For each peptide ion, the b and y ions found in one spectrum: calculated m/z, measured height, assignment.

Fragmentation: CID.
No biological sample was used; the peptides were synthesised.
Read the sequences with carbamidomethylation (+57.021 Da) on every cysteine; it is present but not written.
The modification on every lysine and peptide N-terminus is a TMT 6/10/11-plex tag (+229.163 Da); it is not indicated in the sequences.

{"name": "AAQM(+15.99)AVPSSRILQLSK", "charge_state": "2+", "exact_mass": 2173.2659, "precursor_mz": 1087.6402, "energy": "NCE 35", "peaks": [[376.2757, 0.333, "y1+"], [576.3918, 0.167, "y3+"], [718.3755, 0.167, "b5+"], [799.9479, 0.333, "b13++"], [817.4440, 0.333, "b6+"], [937.5402, 0.167, "y15++"], [1001.5287, 0.167, "b8+"], [1357.8364, 1.000, "y10+"], [1799.0046, 0.333, "b15+"]]}

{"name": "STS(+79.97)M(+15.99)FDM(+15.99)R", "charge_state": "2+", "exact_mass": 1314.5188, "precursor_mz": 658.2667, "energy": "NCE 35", "peaks": [[317.2022, 0.030, "b1+"], [322.1544, 1.000, "y2+"], [418.2499, 0.040, "b2+"], [437.1813, 0.050, "y3+"], [449.6454, 0.010, "y6++"], [500.1692, 0.020, "y7++"], [584.2497, 0.070, "y4+"], [585.2483, 0.080, "b3+"], [731.2851, 0.190, "y5+"], [732.2837, 0.070, "b4+"], [879.3521, 0.070, "b5+"], [898.2834, 0.040, "y6+"], [994.3790, 0.890, "b6+"], [999.3312, 0.020, "y7+"], [1141.4144, 0.080, "b7+"]]}

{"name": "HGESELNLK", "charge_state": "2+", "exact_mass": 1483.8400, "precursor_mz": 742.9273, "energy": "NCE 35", "peaks": [[358.7470, 0.040, "y4++"], [367.2291, 0.240, "b1+"], [376.2757, 0.590, "y1+"], [385.1875, 0.010, "b5++"], [424.2506, 0.060, "b2+"], [441.7296, 0.020, "b6++"], [466.7843, 0.040, "y6++"], [489.3598, 0.240, "y2+"], [498.7510, 0.040, "b7++"], [531.3057, 0.050, "y7++"], [553.2932, 0.500, "b3+"], [559.8163, 0.030, "y8++"], [603.4027, 0.400, "y3+"], [640.3252, 0.320, "b4+"], [716.4868, 1.000, "y4+"], [769.3678, 0.350, "b5+"], [845.5294, 0.140, "y5+"], [882.4518, 0.300, "b6+"], [932.5614, 0.570, "y6+"], [996.4948, 0.270, "b7+"], [1061.6040, 0.090, "y7+"], [1109.5789, 0.250, "b8+"], [1118.6255, 0.800, "y8+"]]}

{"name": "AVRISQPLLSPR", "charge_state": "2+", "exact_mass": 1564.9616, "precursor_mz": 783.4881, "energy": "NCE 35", "peaks": [[272.1717, 0.133, "y2+"], [301.2073, 0.133, "b1+"], [359.2037, 0.133, "y3+"], [400.2757, 0.133, "b2+"], [442.7794, 0.067, "b6++"], [472.2878, 0.100, "y4+"], [491.3058, 0.200, "b7++"], [547.8478, 0.500, "b8++"], [556.3768, 0.300, "b3+"], [583.8538, 0.133, "y10++"], [604.3898, 0.667, "b9++"], [633.3881, 0.400, "y11++"], [647.9059, 1.000, "b10++"], [669.4609, 0.167, "b4+"], [682.4246, 0.533, "y6+"], [696.4323, 0.433, "b11++"], [756.4929, 0.200, "b5+"], [810.4832, 0.067, "y7+"], [884.5515, 0.400, "b6+"], [897.5153, 0.400, "y8+"], [1010.5993, 0.500, "y9+"], [1094.6884, 0.267, "b8+"], [1166.7004, 0.033, "y10+"], [1207.7725, 0.600, "b9+"], [1265.7688, 0.067, "y11+"], [1294.8044, 0.667, "b10+"], [1391.8572, 0.267, "b11+"]]}

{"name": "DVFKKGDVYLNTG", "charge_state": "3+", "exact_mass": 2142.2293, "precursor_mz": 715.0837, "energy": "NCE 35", "peaks": [[345.1971, 0.115, "b1+"], [444.2656, 0.019, "b2+"], [474.7996, 0.019, "b4++"], [567.2773, 0.096, "y5+"], [591.3340, 0.038, "b3+"], [653.4285, 0.058, "b5++"], [666.3457, 0.058, "y6+"], [681.9393, 0.058, "b6++"], [739.4527, 1.000, "b7++"], [776.9586, 0.019, "y10++"], [788.9869, 0.269, "b8++"], [850.4928, 0.058, "y11++"], [870.5186, 0.481, "b9++"], [900.0270, 0.212, "y12++"], [927.0606, 0.404, "b10++"], [948.5919, 0.038, "b4+"], [984.0821, 0.385, "b11++"]]}

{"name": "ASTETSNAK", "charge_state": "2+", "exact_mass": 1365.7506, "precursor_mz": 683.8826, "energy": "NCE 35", "peaks": [[301.2073, 0.300, "b1+"], [375.2214, 0.040, "y5++"], [376.2757, 0.440, "y1+"], [388.2393, 0.330, "b2+"], [447.3128, 0.370, "y2+"], [489.2870, 0.260, "b3+"], [533.7825, 0.040, "y8++"], [561.3558, 0.420, "y3+"], [618.3297, 0.770, "b4+"], [648.3878, 0.550, "y4+"], [719.3773, 0.190, "b5+"], [749.4355, 1.000, "y5+"], [806.4093, 0.140, "b6+"], [878.4781, 0.520, "y6+"], [920.4523, 0.270, "b7+"], [979.5258, 0.440, "y7+"], [991.4894, 0.290, "b8+"], [1066.5577, 0.750, "y8+"]]}

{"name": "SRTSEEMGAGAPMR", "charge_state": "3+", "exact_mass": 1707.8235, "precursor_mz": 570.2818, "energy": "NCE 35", "peaks": [[175.1190, 0.140, "y1+"], [202.1097, 0.010, "y3++"], [237.1553, 0.040, "b2++"], [237.6283, 0.020, "y4++"], [287.6791, 0.070, "b3++"], [306.1594, 0.030, "y2+"], [317.2022, 0.030, "b1+"], [330.1683, 0.020, "y7++"], [331.1952, 0.060, "b4++"], [395.6886, 0.170, "y8++"], [403.2122, 0.160, "y3+"], [460.2099, 0.420, "y9++"], [473.3033, 0.230, "b2+"], [474.2493, 0.110, "y4+"], [524.7311, 0.250, "y10++"], [525.7580, 0.220, "b7++"], [531.2708, 0.330, "y5+"], [554.2687, 1.000, "b8++"], [574.3510, 0.010, "b3+"], [589.7873, 0.180, "b9++"], [602.3079, 0.110, "y6+"], [618.2980, 0.440, "b10++"], [653.8166, 0.520, "b11++"], [659.3293, 0.340, "y7+"], [661.3831, 0.080, "b4+"], [696.8215, 0.060, "y13++"], [702.3430, 0.240, "b12++"], [767.8632, 0.550, "b13++"], [790.4257, 0.250, "b5+"], [919.4683, 0.120, "b6+"], [1048.4551, 0.010, "y10+"], [1107.5302, 0.010, "b8+"], [1236.5348, 0.010, "y12+"], [1306.6259, 0.020, "b11+"]]}

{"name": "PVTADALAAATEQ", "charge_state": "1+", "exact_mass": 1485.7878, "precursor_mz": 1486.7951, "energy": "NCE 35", "peaks": [[426.2914, 0.040, "b2+"], [527.3391, 0.080, "b3+"], [598.3762, 0.100, "b4+"], [713.4031, 0.980, "b5+"], [784.4402, 0.590, "b6+"], [897.5243, 0.810, "b7+"], [968.5614, 1.000, "b8+"], [1039.5985, 0.940, "b9+"], [1110.6356, 0.740, "b10+"], [1211.6833, 0.240, "b11+"], [1340.7260, 0.330, "b12+"]]}

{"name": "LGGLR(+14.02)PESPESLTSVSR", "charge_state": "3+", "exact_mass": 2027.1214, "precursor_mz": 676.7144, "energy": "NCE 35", "peaks": [[262.1510, 0.030, "y2+"], [343.2543, 0.200, "b1+"], [361.2194, 0.030, "y3+"], [370.7527, 0.390, "b5++"], [375.2112, 0.010, "y7++"], [400.2757, 0.090, "b2+"], [439.7325, 0.020, "y8++"], [448.2514, 0.080, "y4+"], [457.2972, 0.340, "b3+"], [483.8003, 1.000, "b7++"], [488.2589, 0.110, "y9++"], [527.3163, 0.360, "b8++"], [531.7749, 0.080, "y10++"], [549.2991, 0.130, "y5+"], [570.3813, 0.370, "b4+"], [575.8427, 0.040, "b9++"], [596.2962, 0.040, "y11++"], [640.3640, 0.730, "b10++"], [644.8226, 0.120, "y12++"], [662.3832, 0.780, "y6+"], [683.8801, 0.100, "b11++"], [729.8810, 0.030, "y13++"], [740.4980, 0.290, "b5+"], [749.4152, 0.380, "y7+"], [786.4230, 0.060, "y14++"], [790.9459, 0.200, "b13++"], [814.9338, 0.040, "y15++"], [834.4619, 0.220, "b14++"], [837.5508, 0.020, "b6+"], [878.4578, 0.090, "y8+"], [883.9962, 0.040, "b15++"], [927.5121, 0.340, "b16++"], [966.5934, 0.030, "b7+"], [975.5106, 0.360, "y9+"], [1053.6254, 0.020, "b8+"], [1062.5426, 0.280, "y10+"], [1191.5852, 0.030, "y11+"], [1288.6379, 0.100, "y12+"]]}

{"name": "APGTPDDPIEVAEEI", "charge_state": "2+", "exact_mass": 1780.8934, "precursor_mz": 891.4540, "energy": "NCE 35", "peaks": [[261.1445, 0.010, "y2+"], [301.2073, 0.752, "b1+"], [390.1871, 0.052, "y3+"], [398.2601, 0.010, "b2+"], [455.2816, 0.082, "b3+"], [461.2242, 0.134, "y4+"], [556.3292, 0.660, "b4+"], [560.2926, 0.124, "y5+"], [653.3820, 0.021, "b5+"], [689.3352, 0.206, "y6+"], [768.4089, 0.299, "b6+"], [802.4193, 0.608, "y7+"], [899.4720, 0.113, "y8+"], [1014.4990, 0.031, "y9+"], [1093.5728, 0.289, "b9+"], [1222.6154, 0.351, "b10+"], [1226.5787, 0.423, "y11+"], [1321.6837, 0.536, "b11+"], [1327.6263, 0.021, "y12+"], [1392.7208, 0.247, "b12+"], [1481.7006, 1.000, "y14+"], [1521.7634, 0.093, "b13+"]]}

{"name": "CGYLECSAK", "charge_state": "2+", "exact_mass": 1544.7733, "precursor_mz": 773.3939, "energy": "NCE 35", "peaks": [[376.2757, 0.460, "y1+"], [390.2009, 0.350, "b1+"], [447.3128, 0.450, "y2+"], [534.3448, 0.320, "y3+"], [550.2864, 0.010, "y7++"], [610.2856, 0.680, "b3+"], [694.3755, 1.000, "y4+"], [723.3697, 0.600, "b4+"], [823.4181, 0.570, "y5+"], [852.4123, 0.780, "b5+"], [936.5022, 0.570, "y6+"], [1012.4429, 0.240, "b6+"], [1099.5656, 0.350, "y7+"], [1156.5870, 0.610, "y8+"], [1170.5121, 0.230, "b8+"]]}

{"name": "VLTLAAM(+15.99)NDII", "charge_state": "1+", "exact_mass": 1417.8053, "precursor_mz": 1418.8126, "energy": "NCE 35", "peaks": [[442.3227, 0.070, "b2+"], [543.3704, 0.200, "b3+"], [656.4544, 0.340, "b4+"], [727.4915, 0.660, "b5+"], [798.5287, 0.550, "b6+"], [945.5640, 0.180, "b7+"], [1059.6069, 0.120, "b8+"], [1090.5813, 0.010, "y10+"], [1174.6339, 0.760, "b9+"], [1287.7180, 1.000, "b10+"]]}

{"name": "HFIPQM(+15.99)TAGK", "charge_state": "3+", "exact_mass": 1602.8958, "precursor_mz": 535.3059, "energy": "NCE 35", "peaks": [[376.2757, 0.040, "y1+"], [426.7501, 0.030, "b5++"], [433.2972, 0.210, "y2+"], [489.2680, 1.000, "y7++"], [500.2678, 0.160, "b6++"], [504.3343, 0.100, "y3+"], [514.2975, 0.070, "b2+"], [545.8101, 0.020, "y8++"], [550.7916, 0.050, "b7++"], [586.3102, 0.160, "b8++"], [605.3820, 0.090, "y4+"], [614.8209, 0.020, "b9++"], [627.3816, 0.520, "b3+"], [752.4174, 0.020, "y5+"], [852.4929, 0.020, "b5+"]]}

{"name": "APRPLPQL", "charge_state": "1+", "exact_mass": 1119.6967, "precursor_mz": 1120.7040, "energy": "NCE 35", "peaks": [[357.2133, 0.223, "y3+"], [398.2601, 0.021, "b2+"], [470.2973, 0.021, "y4+"], [554.3612, 0.713, "b3+"], [567.3501, 0.213, "y5+"], [651.4139, 0.053, "b4+"], [723.4512, 0.053, "y6+"], [764.4980, 0.362, "b5+"], [820.5040, 1.000, "y7+"], [861.5508, 0.106, "b6+"], [989.6094, 0.819, "b7+"]]}